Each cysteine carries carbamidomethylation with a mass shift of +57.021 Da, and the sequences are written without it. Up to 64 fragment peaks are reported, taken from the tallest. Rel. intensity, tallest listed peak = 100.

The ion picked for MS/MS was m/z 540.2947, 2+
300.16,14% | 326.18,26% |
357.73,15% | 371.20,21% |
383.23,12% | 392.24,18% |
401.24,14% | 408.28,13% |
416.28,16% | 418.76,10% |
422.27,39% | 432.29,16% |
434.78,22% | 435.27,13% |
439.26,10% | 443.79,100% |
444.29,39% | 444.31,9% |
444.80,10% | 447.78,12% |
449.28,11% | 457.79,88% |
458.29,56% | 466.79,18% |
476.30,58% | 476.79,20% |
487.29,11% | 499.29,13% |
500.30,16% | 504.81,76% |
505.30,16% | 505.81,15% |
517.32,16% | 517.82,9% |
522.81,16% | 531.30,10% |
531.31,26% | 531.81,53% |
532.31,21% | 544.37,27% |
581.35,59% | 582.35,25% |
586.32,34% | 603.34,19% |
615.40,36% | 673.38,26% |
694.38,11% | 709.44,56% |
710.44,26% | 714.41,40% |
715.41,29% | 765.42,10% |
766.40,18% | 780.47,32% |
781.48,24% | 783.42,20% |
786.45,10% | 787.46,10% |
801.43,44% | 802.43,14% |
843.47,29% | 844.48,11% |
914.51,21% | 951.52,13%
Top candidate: AGGNAKSKSLF - near certain, 99%
Modifications: none
Formula: C47H78N14O15
Calculated mass: 1078.5771 Da
Intensity explained: 43%
Bonds covered: 10 of 10
From protein: Dihydropteridine reductase (QDPR, P09417)
Observed mass: 1078.575 Da
Annotation: b4 (300.16), b5 (371.20), y8^2+ (447.78), b10^2+ (457.79), y9^2+ or y4-18 (476.30), b6 (499.29), y10^2+ (504.81), p-18^2+ (531.31), y5 (581.35), y5 isotope (582.35), b7 (586.32), y6 (709.44), y6 isotope (710.44), b8 (714.41), y7 (780.47), b9-18 (783.42), b9 (801.43), b9 isotope (802.43), b10 (914.51), y9 (951.52)

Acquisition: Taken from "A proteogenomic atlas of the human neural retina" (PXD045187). Species of origin: Homo sapiens. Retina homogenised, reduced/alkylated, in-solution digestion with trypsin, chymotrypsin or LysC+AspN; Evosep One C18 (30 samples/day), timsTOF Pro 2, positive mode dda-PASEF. Sample details: material: neural retina; clinical group: healthy (no visual impairment). Digested with chymotrypsin. The instrument was timsTOF Pro 2. Fragments were measured at unit resolution, so match them within 0.5 m/z.